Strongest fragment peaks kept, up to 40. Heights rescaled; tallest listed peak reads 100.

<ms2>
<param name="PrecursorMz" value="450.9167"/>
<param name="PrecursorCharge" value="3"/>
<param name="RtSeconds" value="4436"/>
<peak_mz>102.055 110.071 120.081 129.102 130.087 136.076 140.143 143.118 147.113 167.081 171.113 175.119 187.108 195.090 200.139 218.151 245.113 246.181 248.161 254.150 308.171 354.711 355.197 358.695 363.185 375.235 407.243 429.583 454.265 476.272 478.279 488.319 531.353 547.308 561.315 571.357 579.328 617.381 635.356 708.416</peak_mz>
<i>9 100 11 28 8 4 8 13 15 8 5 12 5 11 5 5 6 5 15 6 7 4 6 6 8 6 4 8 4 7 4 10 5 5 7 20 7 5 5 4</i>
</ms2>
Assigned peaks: imm(H) 110.07; GL-CO internal 143.12; GL internal 171.11; y1 175.12; b2 195.09; b3 308.17; b7^2 358.70; y3 375.24; b4 407.24; precursor-CH4SO^3 429.58; b5 478.28; y4 488.32; b6-H2O 561.32; y5-CH4SO 571.36; b6 579.33; y5 635.36; y6-CH4SO 708.42
Interpretation: HGLVATHM(ox)LTVR (prob. 0.99)
Modified residues: oxidation on M8
Elemental formula: C58H99N19O16S
Theoretical neutral mass: 1349.7238 Da
Intensity explained: 56%
Bond coverage: 9 of 11
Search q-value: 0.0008
Measured neutral mass: 1349.728 Da
Order not shown by the fragments: H1-G2, T10-V11

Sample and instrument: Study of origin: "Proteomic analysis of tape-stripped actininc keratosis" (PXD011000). This one is from Homo sapiens. The study evaluates tape stripping of the stratum corneum as a non-invasive way to profile the skin proteome in actinic keratosis. Tape strips from lesional and normal skin of five patients were analysed by label-free LC-MS/MS, each in two technical replicate injections. Recorded for this sample: material: skin stratum corneum (tape strip); clinical group: actinic keratosis lesion. The protease used was trypsin. Acquisition: HCD on Q Exactive.